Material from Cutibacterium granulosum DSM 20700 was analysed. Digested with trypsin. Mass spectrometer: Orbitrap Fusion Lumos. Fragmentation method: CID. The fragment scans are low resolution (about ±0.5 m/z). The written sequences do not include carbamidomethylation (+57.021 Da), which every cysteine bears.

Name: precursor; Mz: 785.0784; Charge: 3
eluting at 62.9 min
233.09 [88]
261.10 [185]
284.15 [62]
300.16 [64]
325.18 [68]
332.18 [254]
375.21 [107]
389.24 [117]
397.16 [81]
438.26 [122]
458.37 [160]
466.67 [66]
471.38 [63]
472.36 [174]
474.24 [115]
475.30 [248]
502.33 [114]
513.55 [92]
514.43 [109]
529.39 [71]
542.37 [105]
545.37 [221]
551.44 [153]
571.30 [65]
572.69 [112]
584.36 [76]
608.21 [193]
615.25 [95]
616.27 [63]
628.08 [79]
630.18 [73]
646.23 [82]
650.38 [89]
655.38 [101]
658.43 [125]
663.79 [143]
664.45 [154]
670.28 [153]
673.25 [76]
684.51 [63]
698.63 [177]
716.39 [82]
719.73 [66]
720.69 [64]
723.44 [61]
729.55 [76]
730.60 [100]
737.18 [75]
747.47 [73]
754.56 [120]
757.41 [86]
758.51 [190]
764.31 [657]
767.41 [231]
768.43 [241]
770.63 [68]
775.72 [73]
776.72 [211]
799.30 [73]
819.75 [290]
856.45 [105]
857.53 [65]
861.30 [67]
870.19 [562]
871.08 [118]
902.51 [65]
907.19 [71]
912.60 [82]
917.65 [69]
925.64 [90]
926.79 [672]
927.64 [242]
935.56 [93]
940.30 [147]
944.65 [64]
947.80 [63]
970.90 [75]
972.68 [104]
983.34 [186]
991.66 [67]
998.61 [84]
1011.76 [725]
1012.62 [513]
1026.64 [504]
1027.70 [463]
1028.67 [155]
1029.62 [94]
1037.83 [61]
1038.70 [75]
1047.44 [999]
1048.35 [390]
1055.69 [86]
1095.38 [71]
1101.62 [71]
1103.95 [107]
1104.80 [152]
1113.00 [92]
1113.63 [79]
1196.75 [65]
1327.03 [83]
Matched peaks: 475.30 [y5] | 1047.44 [y9] | 572.69 [y10^2+] | 819.75 [y14^2+] | 870.19 [y15^2+] | 926.79 [y16^2+] | 983.34 [y17^2+] | 1011.76 [y18^2+] | 698.63 [y19^3+] | 261.10 [b2] | 332.18 [b3] | 389.24 [b4] | 502.33 [b5] | 615.25 [b6] | 716.39 [b7] | 940.30 [b16^2+] | 300.16 [y3-NH3] | 233.09 [a2] | 474.24 [a5] | 1103.95 [y20^2+ or b20^2+] | 1048.35 [y9 M+1]
Best hit: M(+15.99)LAGLLTGHWLPDRWDGTAVK
Estimated confidence: confident, 99%
Modified residues: oxidation on M1
Molecular formula: C107H165N29O29S
Theoretical neutral mass: 2352.2049 Da
Share of listed intensity explained: 37%
Bonds covered: 9 of 20
Precursor neutral mass: 2352.213 Da
Stretches of unproven order: M1-L2, G8-L11, D13-D16, G17-K21